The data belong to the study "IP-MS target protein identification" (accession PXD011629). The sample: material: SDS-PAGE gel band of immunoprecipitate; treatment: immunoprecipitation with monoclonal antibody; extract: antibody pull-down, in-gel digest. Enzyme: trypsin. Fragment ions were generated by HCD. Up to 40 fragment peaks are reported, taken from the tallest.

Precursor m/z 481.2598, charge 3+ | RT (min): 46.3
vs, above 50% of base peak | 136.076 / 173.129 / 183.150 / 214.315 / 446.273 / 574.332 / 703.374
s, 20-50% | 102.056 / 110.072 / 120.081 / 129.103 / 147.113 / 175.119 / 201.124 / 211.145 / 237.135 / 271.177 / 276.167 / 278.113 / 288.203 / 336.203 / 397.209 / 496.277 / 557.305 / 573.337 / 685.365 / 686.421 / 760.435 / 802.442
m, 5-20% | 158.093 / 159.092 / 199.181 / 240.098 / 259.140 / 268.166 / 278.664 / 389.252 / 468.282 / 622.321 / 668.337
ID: GSPLGEVVEQGITR, 0.99
Chemical formula: C61H104N18O22
Mass error: +0.2 ppm
Matched intensity: 45%
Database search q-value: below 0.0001
Species: Homo sapiens
Observed mass: 1440.758 Da
Ions assigned:
y1 175.119
y2 276.167
y3 389.252
y4 446.273
y5 574.332
y6 703.374
y7 802.442
y1-NH3 158.093
y2-NH3 259.140
y5-NH3 557.305
y5-H2O++ 278.664
y6-H2O 685.365
b7-H2O 622.321
int. PLG 268.166
int. PLGE 397.209
int. PLGEV 496.277
Imm-E 102.056